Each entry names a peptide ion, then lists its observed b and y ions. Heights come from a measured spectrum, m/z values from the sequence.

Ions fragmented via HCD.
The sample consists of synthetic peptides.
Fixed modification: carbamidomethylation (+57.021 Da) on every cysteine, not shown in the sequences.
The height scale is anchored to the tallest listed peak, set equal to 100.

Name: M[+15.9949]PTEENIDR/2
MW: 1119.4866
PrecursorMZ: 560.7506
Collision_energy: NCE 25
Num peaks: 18
175.119 39 y1
245.095 100 b2
290.146 68 y2
323.661 2 y5^2+
346.143 13 b3
403.230 27 y3
438.707 17 y7^2+
475.186 14 b4
487.233 67 y8^2+
517.273 60 y4
604.228 8 b5
646.315 67 y5
718.271 3 b6
775.358 55 y6
831.355 5 b7
876.406 96 y7
946.382 12 b8
973.458 54 y8

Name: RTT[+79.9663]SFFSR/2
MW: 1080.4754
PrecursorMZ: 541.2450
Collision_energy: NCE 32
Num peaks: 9
175.119 40 y1
258.156 17 b2
262.151 7 y2
409.219 10 y3
439.170 8 b3
556.288 15 y4
643.320 100 y5
673.271 9 b5
820.339 9 b6

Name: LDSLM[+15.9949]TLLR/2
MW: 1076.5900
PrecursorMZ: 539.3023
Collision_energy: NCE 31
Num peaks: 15
175.119 21 y1
229.118 55 b2
288.203 18 y2
316.150 30 b3
325.189 6 y5^2+
381.731 8 y6^2+
401.287 12 y3
425.247 7 y7^2+
482.760 4 y8^2+
502.335 58 y4
649.370 100 y5
677.317 1 b6
762.454 26 y6
849.486 84 y7
964.513 66 y8

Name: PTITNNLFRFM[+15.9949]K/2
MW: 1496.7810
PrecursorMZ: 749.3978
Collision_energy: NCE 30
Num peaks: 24
147.113 23 y1
199.108 77 b2
294.148 10 y2
312.192 23 b3
413.239 12 b4
441.217 9 y3
527.282 5 b5
529.293 7 b9^2+
593.805 17 y9^2+
597.318 23 y4
602.827 11 b10^2+
641.325 5 b6
650.348 42 y10^2+
676.345 19 b11^2+
700.871 38 y11^2+
744.386 36 y5
754.409 4 b7
857.470 16 y6
971.513 26 y7
1057.579 20 b9
1085.556 50 y8
1186.604 100 y9
1299.688 26 y10
1400.735 5 y11